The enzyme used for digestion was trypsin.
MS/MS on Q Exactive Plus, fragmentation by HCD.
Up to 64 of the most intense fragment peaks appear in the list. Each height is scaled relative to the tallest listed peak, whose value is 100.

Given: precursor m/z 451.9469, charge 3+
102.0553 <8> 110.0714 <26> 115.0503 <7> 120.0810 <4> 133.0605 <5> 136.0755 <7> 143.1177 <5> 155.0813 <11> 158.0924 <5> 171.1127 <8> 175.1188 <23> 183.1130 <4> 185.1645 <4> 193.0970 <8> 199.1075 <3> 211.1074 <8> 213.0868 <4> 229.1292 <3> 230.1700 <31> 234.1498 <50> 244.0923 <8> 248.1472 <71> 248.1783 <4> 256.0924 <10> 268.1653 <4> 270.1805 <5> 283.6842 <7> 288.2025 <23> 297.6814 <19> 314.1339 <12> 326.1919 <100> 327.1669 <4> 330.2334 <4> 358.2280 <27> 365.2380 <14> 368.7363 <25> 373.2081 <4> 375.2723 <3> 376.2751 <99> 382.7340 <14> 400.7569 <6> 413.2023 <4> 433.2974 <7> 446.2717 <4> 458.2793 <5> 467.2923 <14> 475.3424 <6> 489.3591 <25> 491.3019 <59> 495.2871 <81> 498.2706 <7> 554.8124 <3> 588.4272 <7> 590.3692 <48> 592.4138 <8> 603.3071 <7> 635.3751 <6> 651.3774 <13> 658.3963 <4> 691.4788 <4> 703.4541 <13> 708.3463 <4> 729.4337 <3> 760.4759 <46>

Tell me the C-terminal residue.
Lysine [K].

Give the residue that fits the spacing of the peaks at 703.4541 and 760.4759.
For a gap of 57.0218, the match is glycine (G), with residue mass 57.0215.

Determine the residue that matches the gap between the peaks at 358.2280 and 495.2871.
The gap comes to 137.0591. The residue that fits is histidine (H), residue mass 137.0589.

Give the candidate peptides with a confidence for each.
#1 (tmt)-GAHVGLVDK(tmt) 99%

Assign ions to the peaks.
imm H (110.07), internal GL-CO (143.12), internal GL (171.11), intact tag (230.17), b3^2 (248.15), internal VGL (270.18), b4^2 (297.68), b5^2 (326.19), a2 (330.23), b2 (358.23), y1 (376.28), b6^2 (382.73), prec-NH3^3 (446.27), a3 (467.29), y2 (491.30), b3 (495.29), y3 (590.37), b5 (651.38), y4 (703.45), y5 (760.48)